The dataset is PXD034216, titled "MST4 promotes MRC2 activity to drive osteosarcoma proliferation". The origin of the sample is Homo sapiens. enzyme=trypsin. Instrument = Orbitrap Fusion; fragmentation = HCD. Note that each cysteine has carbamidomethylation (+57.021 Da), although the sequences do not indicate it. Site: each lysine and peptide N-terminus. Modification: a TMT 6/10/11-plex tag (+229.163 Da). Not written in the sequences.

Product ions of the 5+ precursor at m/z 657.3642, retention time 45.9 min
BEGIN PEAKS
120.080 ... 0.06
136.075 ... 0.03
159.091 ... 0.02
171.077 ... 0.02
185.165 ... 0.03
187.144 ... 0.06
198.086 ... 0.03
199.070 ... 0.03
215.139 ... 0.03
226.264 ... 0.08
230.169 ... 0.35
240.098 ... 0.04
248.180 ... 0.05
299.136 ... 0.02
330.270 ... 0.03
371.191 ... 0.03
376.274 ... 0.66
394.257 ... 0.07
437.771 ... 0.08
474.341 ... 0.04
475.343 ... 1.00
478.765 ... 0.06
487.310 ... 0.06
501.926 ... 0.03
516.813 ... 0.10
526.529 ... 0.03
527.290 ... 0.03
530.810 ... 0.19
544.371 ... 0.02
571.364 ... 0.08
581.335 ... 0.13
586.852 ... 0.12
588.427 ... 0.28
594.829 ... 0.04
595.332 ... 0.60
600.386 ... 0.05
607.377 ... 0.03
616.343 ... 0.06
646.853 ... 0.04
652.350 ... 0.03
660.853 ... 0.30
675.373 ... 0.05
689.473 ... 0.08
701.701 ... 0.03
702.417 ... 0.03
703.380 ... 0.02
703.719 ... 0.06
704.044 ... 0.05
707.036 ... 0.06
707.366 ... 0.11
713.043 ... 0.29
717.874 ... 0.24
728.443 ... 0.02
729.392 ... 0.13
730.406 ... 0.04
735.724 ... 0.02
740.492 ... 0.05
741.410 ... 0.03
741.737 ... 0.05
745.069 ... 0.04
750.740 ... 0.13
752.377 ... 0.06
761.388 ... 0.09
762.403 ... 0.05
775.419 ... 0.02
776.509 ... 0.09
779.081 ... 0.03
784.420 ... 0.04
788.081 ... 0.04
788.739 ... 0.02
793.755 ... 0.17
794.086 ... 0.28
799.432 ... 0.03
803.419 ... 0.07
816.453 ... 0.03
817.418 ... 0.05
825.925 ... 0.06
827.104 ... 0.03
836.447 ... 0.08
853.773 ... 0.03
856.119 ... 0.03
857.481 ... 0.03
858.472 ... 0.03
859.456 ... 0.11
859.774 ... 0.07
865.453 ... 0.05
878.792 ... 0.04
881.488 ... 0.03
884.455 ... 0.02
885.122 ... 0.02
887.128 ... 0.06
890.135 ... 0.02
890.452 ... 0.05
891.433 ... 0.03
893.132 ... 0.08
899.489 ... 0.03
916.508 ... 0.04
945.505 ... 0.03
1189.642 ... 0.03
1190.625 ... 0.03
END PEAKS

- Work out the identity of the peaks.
  376.274: y1, 475.343: y2, 588.427: y3, 689.473: y4, 776.509: y5, 741.737: y15³⁺, 394.257: b3²⁺, 437.771: b4²⁺, 530.810: b5²⁺, 1189.642: b6, 595.332: b6²⁺, 660.853: b7²⁺, 717.874: b8²⁺, 761.388: b9²⁺, 825.925: b10²⁺, 713.043: b12³⁺, 750.740: b13³⁺, 793.755: b14³⁺, 836.447: b15³⁺, 865.453: b16³⁺, 916.508: y12-NH3²⁺, 652.350: b7-NH3²⁺, 752.377: b9-H2O²⁺, 187.144: TI-CO internal, 215.139: TI internal, 371.191: LEQ internal, 487.310: KE internal, 600.386: EKL internal, 703.380: SEEK internal, 159.091: Imm-W, 230.169: intact tag, 794.086: b14³⁺ M+1

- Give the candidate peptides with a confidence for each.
  AKESWEMNSEEKLEQSTIVK [confident]